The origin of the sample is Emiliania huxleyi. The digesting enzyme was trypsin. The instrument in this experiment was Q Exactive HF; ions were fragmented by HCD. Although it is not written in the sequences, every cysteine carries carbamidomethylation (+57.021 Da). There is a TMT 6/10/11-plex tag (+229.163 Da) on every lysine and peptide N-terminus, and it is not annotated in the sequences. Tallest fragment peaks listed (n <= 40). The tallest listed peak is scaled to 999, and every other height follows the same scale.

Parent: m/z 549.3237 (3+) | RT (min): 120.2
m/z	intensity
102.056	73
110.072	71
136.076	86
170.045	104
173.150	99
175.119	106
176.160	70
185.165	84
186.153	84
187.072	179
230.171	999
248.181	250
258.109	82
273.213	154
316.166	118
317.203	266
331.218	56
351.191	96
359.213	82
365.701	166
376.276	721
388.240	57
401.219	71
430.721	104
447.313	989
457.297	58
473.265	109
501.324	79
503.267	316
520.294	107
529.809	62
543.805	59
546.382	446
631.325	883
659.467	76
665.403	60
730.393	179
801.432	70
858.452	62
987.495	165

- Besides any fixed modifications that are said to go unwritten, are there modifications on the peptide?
  No, nothing to report.

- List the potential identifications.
  #1 SADQVAGEIVAK, probability 0.99

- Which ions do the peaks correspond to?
  102.056 -> imm(E) | 187.072 -> internal AD | 230.171 -> tag ion | 258.109 -> internal AGE | 317.203 -> b1 | 376.276 -> y1 | 388.240 -> b2 | 447.313 -> y2 | 503.267 -> b3 | 546.382 -> y3 | 631.325 -> b4 | 659.467 -> y4 | 730.393 -> b5 | 801.432 -> b6 | 858.452 -> b7 | 987.495 -> b8

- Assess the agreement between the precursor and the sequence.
  The mass error is +2.5 ppm, as the calculated m/z is 549.3224.

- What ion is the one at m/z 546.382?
  That peak, m/z 546.382, is y3: the last 3 residues (VAK), charge 1+.

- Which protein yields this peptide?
  (d)CMP kinase (EHUX00137_LOCUS47536, A0A6S9VD53), residues 114 to 125; number of other genes with the same peptide: 1.